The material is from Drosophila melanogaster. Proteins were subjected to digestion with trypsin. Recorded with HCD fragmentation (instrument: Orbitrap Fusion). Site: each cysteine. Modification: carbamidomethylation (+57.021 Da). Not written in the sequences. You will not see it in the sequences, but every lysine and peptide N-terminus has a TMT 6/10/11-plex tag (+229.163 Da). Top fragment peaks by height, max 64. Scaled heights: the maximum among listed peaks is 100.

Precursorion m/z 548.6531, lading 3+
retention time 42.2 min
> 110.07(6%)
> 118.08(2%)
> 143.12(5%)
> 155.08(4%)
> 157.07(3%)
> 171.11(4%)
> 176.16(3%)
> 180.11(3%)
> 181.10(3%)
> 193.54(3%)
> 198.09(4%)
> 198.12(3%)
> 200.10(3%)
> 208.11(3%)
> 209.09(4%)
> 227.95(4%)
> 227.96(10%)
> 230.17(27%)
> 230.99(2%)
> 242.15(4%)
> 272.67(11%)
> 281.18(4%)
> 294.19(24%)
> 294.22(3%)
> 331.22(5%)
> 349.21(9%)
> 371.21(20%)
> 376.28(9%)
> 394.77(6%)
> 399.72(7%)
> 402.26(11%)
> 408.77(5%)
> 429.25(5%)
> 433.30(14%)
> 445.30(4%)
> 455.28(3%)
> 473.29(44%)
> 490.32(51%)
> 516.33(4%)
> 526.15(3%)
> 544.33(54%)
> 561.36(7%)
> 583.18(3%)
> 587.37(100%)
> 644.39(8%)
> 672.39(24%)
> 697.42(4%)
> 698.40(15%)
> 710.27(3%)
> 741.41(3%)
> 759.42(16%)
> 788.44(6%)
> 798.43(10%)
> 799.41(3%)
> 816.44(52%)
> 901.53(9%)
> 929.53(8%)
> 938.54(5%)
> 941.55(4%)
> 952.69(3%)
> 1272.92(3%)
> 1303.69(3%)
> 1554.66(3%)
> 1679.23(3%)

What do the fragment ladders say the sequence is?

A precursor at m/z 548.6531 with charge 3+ means a neutral mass of 1642.937 Da.

Reading from the C-terminal end, the y series starts at water plus a proton (19.018):
y1 376.28: +357.26 = K(+229.16)
y2 433.30: +57.02 = G
y3 490.32: +57.02 = G
y4 587.37: +97.05 = P
Subtract the last y ion from the whole peptide (MH+): 1056.57 = a gap, not read here

From the N-terminus, the b series, with one proton (1.007) as its origin:
b1 331.22: +330.21 = T with the terminal +229.16
b2 402.26: +71.04 = A
b3 473.29: +71.03 = A
b4 544.33: +71.04 = A
b5 672.39: +128.06 = Q
b6 759.42: +87.03 = S
b7 816.44: +57.02 = G
b8 929.53: +113.09 = L/I

b 929.53 plus y 587.37 differs from the neutral mass plus two protons by 128.05 = Q

Peptide: TAAAQSGLQPGGK | calculated mass: 1642.941 Da. The masses do not tell L from I, so that choice is not read from the ladders.

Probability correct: 0.99
Fragment ions: internal GL-CO = 143.12; internal PG = 155.08; internal GL = 171.11; internal AQ = 200.10; whole tag = 230.17; internal LQ = 242.15; y4 2+ = 294.19; b1 = 331.22; y1 = 376.28; b2 = 402.26; y2 = 433.30; a3 = 445.30; b3-H2O = 455.28; b3 = 473.29; y3 = 490.32; a4 = 516.33; b4 = 544.33; y4 = 587.37; a5 = 644.39; b5 = 672.39; y5-NH3 = 698.40; b6-H2O = 741.41; b6 = 759.42; a7 = 788.44; b7-H2O = 798.43; b7-NH3 = 799.41; b7 = 816.44; a8 = 901.53; b8 = 929.53